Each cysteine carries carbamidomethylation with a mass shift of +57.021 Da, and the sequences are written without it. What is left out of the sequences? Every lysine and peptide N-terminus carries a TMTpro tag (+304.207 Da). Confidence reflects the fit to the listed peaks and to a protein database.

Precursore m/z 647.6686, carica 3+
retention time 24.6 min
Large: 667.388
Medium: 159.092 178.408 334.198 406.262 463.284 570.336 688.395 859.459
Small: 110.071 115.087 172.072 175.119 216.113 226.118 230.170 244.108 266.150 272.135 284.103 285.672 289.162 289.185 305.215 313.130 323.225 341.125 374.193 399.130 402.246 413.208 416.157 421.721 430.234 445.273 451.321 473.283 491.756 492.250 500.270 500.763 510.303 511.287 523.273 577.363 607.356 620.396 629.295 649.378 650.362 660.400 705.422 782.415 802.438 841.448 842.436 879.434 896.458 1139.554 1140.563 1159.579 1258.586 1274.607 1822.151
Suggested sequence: TGPQNGWNDPPALNR
Estimated confidence: firm
Could also be: -
Elemental formula: C78[13C]7H130N24[15N]2O26; Share of listed intensity explained: 75%; Bonds covered: 13 of 14; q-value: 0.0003; Protein: Protein transport protein Sec31A (SEC31A, O94979); Protein's organism: Homo sapiens; Neutral mass: 1939.984 Da
Annotated peaks:
mz,ion
667.388,y6
463.284,b2
159.092,immonium W
570.336,y5
859.459,b6
688.395,b4
334.198,y6++
406.262,b1
802.438,b5
650.362,y6-NH3
896.458,y8
175.119,y1
285.672,y5++
660.400,a4
289.162,y2
473.283,y4
782.415,y7
244.108,int(GW)
402.246,y3
842.436,b6-NH3
216.113,int(GW-CO)
445.273,b2-H2O
1274.607,b9
305.215,tag ion
226.118,int(PQ)
841.448,b6-H2O
272.135,y2-NH3
1159.579,b8
266.150,int(PPA)
172.072,int(NG)
1140.563,y10 isotope
879.434,y8-NH3
1139.554,y10
416.157,int(WND)

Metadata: Sample organism: Homo sapiens. The sample: strain: HCT116; material: cell lysate; extract: soluble fraction after 48-58 °C heat gradient; multiplexed treatments: water control, O-acetyl-ADP-ribose, ADP-ribose, nicotinamide, NAD, AMP (1 mM each). The digest was prepared with trypsin. Instrument and fragmentation method: Orbitrap Fusion Lumos, HCD.